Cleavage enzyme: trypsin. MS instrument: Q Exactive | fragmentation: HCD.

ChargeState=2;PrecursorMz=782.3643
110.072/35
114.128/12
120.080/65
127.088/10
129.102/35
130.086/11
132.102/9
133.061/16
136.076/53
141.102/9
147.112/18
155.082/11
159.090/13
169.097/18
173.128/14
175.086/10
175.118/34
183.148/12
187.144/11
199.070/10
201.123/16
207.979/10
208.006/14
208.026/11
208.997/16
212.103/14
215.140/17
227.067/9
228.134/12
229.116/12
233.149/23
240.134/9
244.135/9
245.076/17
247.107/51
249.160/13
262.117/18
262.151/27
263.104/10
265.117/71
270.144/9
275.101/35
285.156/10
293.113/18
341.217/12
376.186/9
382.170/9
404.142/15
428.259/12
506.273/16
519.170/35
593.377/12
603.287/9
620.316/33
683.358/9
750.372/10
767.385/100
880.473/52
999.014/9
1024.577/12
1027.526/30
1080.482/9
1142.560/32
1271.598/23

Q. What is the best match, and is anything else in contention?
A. EYEDFIFNMISR
Posterior probability: 99%

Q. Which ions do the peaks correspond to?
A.
imm. F: 120.080
imm. Y: 136.076
internal-IS-CO: 173.128
y1: 175.118
internal-IS: 201.123
internal-ED-H2O: 227.067
internal-ED: 245.076
internal-FN: 262.117
y2: 262.151
internal-DF: 263.104
a2: 265.117
b2-H2O: 275.101
b2: 293.113
internal-DFI: 376.186
b3-H2O: 404.142
y4: 506.273
b4-H2O: 519.170
y5-NH3: 603.287
y5: 620.316
y6: 767.385
y7: 880.473
y8: 1027.526
y9: 1142.560
y10: 1271.598